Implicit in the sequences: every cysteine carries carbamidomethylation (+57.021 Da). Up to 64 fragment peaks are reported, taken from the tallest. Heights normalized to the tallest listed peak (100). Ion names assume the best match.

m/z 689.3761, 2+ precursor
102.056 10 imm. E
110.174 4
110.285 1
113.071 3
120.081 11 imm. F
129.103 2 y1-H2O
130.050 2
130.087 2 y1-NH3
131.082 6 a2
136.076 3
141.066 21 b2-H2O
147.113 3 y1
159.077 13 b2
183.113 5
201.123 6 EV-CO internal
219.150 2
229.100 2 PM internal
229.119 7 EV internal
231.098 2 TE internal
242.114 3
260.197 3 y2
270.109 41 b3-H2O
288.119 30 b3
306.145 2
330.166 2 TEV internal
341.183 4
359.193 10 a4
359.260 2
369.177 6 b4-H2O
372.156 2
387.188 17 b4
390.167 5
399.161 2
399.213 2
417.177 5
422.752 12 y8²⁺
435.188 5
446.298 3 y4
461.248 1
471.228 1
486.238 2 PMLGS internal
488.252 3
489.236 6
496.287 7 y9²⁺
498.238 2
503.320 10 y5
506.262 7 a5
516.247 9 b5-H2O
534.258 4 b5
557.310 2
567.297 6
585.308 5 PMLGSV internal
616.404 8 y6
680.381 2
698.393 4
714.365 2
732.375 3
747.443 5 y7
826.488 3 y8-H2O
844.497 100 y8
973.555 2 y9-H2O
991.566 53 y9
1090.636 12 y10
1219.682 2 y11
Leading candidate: GTEVFPMLGSVLK
ID confidence: very high, 99%
Other possibilities: none close
Formula: C63H104N14O18S | Calculated mass: 1376.7374 Da | Precursor mass error: +0.2 ppm | Intensity explained: 84% | Bond coverage: 10 of 12 | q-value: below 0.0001 | Measured neutral mass: 1376.738 Da

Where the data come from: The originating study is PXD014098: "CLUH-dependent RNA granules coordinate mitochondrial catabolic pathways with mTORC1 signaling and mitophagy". Taxonomy: Mus musculus. Recorded for this sample: material: primary hepatocytes; genotype: liver-specific Cluh knockout. enzyme=trypsin. Spectra were recorded on Q Exactive using HCD fragmentation.